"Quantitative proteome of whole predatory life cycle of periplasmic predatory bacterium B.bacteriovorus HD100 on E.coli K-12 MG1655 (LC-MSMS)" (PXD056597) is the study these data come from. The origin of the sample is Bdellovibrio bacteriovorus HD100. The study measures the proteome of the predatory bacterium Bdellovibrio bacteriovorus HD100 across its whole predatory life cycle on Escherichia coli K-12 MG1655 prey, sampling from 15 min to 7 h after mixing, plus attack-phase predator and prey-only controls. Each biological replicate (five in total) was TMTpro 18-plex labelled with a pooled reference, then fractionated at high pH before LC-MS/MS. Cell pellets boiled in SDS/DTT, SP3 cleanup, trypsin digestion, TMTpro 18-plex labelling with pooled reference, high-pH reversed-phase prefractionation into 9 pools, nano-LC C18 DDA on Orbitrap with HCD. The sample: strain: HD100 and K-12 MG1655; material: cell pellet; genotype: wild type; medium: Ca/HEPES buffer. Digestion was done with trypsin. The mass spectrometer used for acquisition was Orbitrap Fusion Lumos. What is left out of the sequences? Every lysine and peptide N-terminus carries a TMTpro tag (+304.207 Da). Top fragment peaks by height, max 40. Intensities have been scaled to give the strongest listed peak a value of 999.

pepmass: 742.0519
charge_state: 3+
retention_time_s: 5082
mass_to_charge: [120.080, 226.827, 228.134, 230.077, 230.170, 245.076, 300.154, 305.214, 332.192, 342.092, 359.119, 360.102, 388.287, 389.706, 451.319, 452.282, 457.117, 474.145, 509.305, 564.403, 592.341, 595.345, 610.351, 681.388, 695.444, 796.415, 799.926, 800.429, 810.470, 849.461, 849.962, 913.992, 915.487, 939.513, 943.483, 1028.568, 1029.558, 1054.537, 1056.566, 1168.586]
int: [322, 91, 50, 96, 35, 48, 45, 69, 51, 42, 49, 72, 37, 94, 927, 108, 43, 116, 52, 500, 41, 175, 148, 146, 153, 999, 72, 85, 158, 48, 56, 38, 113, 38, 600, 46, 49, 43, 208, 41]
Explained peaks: y1 +K 451.319, y2 +L 564.403, y3 +M 695.444, y4 +D 810.470, y5 +E 939.513, y6 +D 1054.537, y7 +N 1168.586, b1 +F 452.282, b2 +G 509.305, b3 +T 610.351, b4 +A 681.388, b5 +D 796.415, b6 +F 943.483, b7 +I 1056.566, b3-H2O 592.341, a6 915.487, a7 1028.568, IN internal 228.134, ND internal 230.077, DE internal 245.076, DED-H2O internal 342.092, NDE internal 359.119, DED internal 360.102, NDED internal 474.145, imm. F 120.080, cleaved tag 305.214
Assignment: FGTADFINDEDMLK (99%)
Modified residues: only the fixed ones
Intensity explained: 85%
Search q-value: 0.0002
Protein: Tyrosine--tRNA ligase (tyrS, Q6MNQ2)
Position in protein: 13-26
Protein's organism: Bdellovibrio bacteriovorus
Observed mass: 2223.134 Da
Order taken from the database: none